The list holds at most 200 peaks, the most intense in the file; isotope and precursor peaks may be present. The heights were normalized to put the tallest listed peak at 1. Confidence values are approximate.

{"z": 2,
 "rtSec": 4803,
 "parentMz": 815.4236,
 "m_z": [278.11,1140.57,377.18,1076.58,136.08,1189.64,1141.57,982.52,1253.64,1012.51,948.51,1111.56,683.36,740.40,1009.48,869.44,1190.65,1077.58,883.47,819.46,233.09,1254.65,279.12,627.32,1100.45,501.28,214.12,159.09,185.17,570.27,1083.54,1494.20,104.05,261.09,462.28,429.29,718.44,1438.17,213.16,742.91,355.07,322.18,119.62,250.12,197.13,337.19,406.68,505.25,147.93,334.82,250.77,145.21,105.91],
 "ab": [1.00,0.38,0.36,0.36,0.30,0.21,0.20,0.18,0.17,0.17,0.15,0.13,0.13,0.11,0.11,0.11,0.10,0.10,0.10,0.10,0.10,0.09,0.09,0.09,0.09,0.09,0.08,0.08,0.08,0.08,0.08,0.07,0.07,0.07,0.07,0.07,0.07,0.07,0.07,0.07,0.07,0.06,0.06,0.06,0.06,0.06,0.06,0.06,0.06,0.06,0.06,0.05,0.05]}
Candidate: YNVLGAETVLNQM(ox)R(+6)
P(correct): 99%
Intensity explained: 52%
Bonds covered: 8 of 13
Protein match: Heterogeneous nuclear ribonucleoprotein U-like protein 2 (HNRNPUL2, Q1KMD3)
Residues: 481-494
Order not shown by the fragments: Y1-N2, T8-V9, N11-R14
Explained peaks:
| m/z | ion |
|---|---|
| 570.27 | y4 |
| 683.36 | y5 |
| 883.47 | y7 |
| 1012.51 | y8 |
| 1083.54 | y9 |
| 1140.57 | y10 |
| 1253.64 | y11 |
| 278.11 | b2 |
| 377.18 | b3 |
| 948.51 | y8-CH4SO |
| 261.09 | b2-NH3 |
| 250.12 | a2 |
| 185.17 | int. VL-CO |
| 213.16 | int. VL |
| 214.12 | int. NV |
| 104.05 | immonium M |
| 136.08 | immonium Y |
| 279.12 | b2 13C |
| 1254.65 | y11 13C |

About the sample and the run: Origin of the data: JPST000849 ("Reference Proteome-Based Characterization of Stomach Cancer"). Sample origin: Homo sapiens. Experimental condition: strain: SNU-1; material: cells; health: stomach cancer; fraction: fraction 7. Protease for the digest: trypsin. Instrument: Q Exactive (fragmentation by HCD).